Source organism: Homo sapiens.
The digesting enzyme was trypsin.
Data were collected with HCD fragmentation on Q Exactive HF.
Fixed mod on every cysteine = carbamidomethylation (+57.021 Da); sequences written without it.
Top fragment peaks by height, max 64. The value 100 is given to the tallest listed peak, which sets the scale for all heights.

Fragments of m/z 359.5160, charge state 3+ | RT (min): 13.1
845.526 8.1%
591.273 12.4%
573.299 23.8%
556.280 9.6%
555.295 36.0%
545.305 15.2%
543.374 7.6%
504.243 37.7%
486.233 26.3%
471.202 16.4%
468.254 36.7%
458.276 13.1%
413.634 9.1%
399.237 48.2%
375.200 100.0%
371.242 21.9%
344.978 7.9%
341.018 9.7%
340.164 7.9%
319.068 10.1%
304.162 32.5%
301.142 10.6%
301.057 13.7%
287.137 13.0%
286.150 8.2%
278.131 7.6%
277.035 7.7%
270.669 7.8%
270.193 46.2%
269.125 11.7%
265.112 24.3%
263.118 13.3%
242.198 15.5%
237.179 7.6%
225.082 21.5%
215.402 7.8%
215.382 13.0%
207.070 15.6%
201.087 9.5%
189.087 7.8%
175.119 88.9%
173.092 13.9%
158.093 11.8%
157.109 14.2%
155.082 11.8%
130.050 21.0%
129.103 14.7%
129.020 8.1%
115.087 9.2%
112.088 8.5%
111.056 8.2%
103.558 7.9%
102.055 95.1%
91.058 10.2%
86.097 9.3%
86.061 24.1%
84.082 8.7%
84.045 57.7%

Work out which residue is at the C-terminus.
R = arginine.

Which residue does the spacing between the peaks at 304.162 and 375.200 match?
That is a gap of 71.038, so it matches alanine (A) (residue mass 71.037).

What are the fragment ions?
immonium E-H2O 84.045 | immonium L/I 86.097 | immonium E 102.055 | immonium R-NH3 112.088 | y1-H2O 157.109 | y1-NH3 158.093 | int EA-CO 173.092 | y1 175.119 | int EA 201.087 | a2 242.198 | b2 270.193 | y2-H2O 286.150 | y2-NH3 287.137 | y2 304.162 | a3 371.242 | y3 375.200 | b3 399.237 | b4-H2O 468.254 | y4-H2O 486.233 | y4 504.243 | a5 545.305 | b5-H2O 555.295 | b5 573.299 | y5 591.273

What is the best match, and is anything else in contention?
1) RLESSEAER (99%)

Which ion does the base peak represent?
The ion y3 accounts for m/z 375.200: the last 3 residues (AER), charge 1+.

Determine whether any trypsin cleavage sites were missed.
Number missed: 1, directly after R1.